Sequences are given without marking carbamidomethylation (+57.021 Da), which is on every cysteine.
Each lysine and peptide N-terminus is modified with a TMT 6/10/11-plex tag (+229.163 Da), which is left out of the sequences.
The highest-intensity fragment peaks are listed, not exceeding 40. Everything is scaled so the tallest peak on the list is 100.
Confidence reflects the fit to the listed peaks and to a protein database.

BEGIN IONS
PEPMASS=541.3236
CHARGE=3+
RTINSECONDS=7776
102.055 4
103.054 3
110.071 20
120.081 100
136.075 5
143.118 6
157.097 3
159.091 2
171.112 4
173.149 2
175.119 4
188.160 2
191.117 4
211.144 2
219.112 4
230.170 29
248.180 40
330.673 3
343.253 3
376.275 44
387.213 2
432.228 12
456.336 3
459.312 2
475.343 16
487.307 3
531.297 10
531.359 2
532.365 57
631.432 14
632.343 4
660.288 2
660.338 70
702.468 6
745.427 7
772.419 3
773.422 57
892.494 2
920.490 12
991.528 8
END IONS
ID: SDVEIFAVGVK, probability 99%
Modified residues: only the fixed ones; Chemical formula: C69[13C]8H126N14[15N]2O21; Calculated mass: 1620.9493 Da; Error: -0.2 ppm; Matched intensity: 82%; Backbone bonds with an ion: 9 of 10; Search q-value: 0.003; Source protein: Collagen alpha-1(XII) chain (Col12a1, Q60847); Observed mass: 1620.949 Da; Order not fixed by the main ion series: S1-D2
Assignments:
imm(E): 102.055
imm(F): 120.081
internal AV-CO: 143.118
internal VG: 157.097
internal AV: 171.112
internal FA-CO: 191.117
internal FA: 219.112
cleaved tag: 230.170
y(1): 376.275
b(2): 432.228
y(2): 475.343
b(3): 531.297
y(3): 532.365
y(4): 631.432
a(4): 632.343
b(4): 660.338
y(5): 702.468
a(5): 745.427
b(5): 773.422
a(6): 892.494
b(6): 920.490
b(7): 991.528

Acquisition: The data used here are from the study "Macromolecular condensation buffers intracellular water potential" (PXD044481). The biological source of the sample is Mus musculus. Conditions of this sample: material: primary lung fibroblasts; tmt channels: control, hypoosmotic, hyperosmotic, low temperature, high temperature (duplicates) mixed in one run. The enzyme used for digestion was trypsin. Acquired on Q Exactive with HCD.